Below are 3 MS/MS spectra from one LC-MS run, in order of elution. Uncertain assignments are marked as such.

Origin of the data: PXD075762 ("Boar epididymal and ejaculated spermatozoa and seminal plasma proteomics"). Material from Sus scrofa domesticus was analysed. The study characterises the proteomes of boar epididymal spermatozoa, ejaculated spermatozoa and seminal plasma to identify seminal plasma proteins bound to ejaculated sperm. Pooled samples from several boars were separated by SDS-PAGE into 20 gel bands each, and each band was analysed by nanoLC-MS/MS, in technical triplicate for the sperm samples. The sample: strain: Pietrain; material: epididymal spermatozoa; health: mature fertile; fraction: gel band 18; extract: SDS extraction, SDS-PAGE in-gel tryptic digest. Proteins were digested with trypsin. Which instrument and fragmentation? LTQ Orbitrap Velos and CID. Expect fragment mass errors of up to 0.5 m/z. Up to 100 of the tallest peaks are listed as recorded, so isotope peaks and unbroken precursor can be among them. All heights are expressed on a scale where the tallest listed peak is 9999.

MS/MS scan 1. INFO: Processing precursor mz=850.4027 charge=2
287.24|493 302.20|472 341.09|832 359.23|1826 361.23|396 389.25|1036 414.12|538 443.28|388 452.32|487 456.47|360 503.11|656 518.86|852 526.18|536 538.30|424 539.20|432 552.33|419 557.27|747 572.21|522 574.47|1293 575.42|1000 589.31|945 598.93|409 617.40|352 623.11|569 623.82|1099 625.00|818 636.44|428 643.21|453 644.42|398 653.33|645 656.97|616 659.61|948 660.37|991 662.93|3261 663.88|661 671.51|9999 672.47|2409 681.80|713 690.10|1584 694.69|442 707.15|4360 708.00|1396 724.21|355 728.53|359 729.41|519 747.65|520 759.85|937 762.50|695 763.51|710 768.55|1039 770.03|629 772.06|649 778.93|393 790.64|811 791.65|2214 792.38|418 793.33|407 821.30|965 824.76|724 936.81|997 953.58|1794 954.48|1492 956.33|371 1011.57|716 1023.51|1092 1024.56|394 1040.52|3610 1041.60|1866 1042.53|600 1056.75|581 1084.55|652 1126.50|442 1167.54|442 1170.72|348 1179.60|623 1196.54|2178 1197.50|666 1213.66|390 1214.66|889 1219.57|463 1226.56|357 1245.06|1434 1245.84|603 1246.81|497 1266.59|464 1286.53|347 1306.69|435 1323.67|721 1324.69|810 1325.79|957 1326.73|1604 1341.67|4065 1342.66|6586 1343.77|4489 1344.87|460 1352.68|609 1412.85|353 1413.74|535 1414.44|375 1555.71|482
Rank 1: TGQ(deam)APGFSYTDANKNK (prob. 75%)
Peak annotations:
b4-H2O 341.09
b4 359.23
y3 389.25
y5-NH3 557.27
y5 574.47
b7 660.37
y12++ 671.51
y13++ 707.15
b8-H2O 729.41
y8 953.58
b10 1011.57
y9-NH3 1023.51
y9-NH3 13C 1024.56
y9 1040.52
y9 13C 1041.60
b11 1126.50
b12-H2O 1179.60
y11-H2O 1226.56
y12-H2O 1323.67
y12-NH3 1324.69
y12 1341.67
y13 1412.85

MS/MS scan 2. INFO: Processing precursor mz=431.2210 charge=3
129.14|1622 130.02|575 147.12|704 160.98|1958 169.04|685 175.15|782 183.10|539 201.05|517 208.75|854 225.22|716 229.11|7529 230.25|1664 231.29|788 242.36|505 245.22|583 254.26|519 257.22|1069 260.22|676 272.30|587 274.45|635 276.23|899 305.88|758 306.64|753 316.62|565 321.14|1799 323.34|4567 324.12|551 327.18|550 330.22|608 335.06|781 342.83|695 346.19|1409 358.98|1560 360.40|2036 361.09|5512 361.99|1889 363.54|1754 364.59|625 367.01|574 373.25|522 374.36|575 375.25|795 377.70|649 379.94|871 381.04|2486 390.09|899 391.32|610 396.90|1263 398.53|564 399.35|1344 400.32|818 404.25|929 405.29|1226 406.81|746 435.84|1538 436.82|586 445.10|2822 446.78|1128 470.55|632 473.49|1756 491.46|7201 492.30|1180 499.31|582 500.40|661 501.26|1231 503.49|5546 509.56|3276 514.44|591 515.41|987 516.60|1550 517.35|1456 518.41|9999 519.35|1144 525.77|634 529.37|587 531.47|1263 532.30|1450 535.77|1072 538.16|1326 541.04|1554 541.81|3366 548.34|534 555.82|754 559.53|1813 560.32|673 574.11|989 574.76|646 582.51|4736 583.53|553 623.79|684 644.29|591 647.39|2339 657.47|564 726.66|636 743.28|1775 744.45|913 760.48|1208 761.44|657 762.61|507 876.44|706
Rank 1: C(pyrocam)IFKDNDRLK (prob. 90%)
PTMs: cyclised carbamidomethylation on C1 | Precursor mass error: +1.6 ppm | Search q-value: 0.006 | Order not fixed by the main ion series: C1-I2
Peak annotations:
y1-H2O or b2++ 129.14
y1 147.12
y3++ 208.75
a2 229.11
b2 257.22
y2 260.22
y5++ 323.34
y8+++ 346.19
y6++ or b6++ 381.04
y3-NH3 399.35
b3 404.25
y7++ 445.10
b8++ 516.60
y8++ 518.41
y4 531.47
b4 532.30
b5 647.39
b6-H2O or y6-NH3 743.28
y6 760.48
b7 876.44

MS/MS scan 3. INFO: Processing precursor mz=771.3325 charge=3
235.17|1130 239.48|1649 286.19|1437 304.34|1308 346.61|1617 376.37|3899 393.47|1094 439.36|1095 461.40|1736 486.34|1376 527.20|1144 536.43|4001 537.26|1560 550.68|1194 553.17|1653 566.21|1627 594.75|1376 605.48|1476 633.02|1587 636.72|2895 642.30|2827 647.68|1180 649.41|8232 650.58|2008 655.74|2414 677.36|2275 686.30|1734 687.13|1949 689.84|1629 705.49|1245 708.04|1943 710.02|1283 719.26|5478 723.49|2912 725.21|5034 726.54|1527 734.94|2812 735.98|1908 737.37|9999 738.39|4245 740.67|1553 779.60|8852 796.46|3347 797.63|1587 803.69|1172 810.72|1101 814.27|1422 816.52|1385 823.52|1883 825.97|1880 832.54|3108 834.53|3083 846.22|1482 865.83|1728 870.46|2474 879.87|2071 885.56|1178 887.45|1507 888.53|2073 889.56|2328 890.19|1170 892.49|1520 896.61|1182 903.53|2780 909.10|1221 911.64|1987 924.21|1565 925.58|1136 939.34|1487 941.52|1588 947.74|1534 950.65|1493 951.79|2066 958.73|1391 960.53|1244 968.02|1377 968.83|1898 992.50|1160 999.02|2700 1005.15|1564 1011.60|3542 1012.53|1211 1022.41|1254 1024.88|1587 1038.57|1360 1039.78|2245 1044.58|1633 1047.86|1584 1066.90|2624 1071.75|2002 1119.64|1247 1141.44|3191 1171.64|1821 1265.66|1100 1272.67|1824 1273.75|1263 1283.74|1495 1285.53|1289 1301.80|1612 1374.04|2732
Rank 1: HPSAPSC(cam)W(ox)TTC(cam)TNFLC(cam)TQK (prob. 75%)
Peak annotations:
b2 235.17
y3 376.37
y4 536.43
y4 13C 537.26
y5 649.41
y5 13C 650.58
b7 737.37
b7 13C 738.39
y6 796.46
y6 13C 797.63
b14++ 832.54
y7-H2O 892.49
y8 1011.60
y8 13C 1012.53
y17++ 1039.78
b10 1141.44
y9 1171.64
y10 1272.67
y10 13C 1273.75